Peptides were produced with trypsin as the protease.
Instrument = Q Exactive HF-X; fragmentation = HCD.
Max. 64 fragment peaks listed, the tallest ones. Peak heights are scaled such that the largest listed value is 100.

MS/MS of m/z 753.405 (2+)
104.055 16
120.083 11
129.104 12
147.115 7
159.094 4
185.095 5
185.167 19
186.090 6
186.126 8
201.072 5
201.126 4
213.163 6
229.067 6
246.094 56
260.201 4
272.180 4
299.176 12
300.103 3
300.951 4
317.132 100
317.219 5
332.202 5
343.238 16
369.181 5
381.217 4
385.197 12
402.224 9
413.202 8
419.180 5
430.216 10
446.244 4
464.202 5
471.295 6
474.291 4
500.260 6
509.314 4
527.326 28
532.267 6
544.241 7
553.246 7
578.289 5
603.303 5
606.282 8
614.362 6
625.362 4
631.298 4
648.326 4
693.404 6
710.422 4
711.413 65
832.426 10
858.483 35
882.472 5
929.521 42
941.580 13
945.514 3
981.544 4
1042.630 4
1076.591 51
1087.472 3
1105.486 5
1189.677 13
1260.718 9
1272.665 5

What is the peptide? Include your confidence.
MNALFAFPSPSPVK
Confidence in the match: confident
Close rivals: none

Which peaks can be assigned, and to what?
Imm-M = 104.055 | Imm-F = 120.083 | y1-H2O+ = 129.104 | y1+ = 147.115 | internal-PS = 185.095 | internal-NA = 186.090 | b2-NH3+ = 229.067 | b2+ = 246.094 | internal-NAL = 299.176 | b3-NH3+ = 300.103 | b3+ = 317.132 | internal-ALF = 332.202 | y3+ = 343.238 | internal-PSPS = 369.181 | internal-PSPV = 381.217 | a4+ = 402.224 | b4+ = 430.216 | internal-NALF = 446.244 | y5-H2O+ = 509.314 | y5+ = 527.326 | y6+ = 614.362 | b6-NH3+ = 631.298 | b6+ = 648.326 | y7-H2O+ = 693.404 | y7+ = 711.413 | y8+ = 858.483 | y9+ = 929.521 | y10+ = 1076.591 | y11+ = 1189.677 | y12+ = 1260.718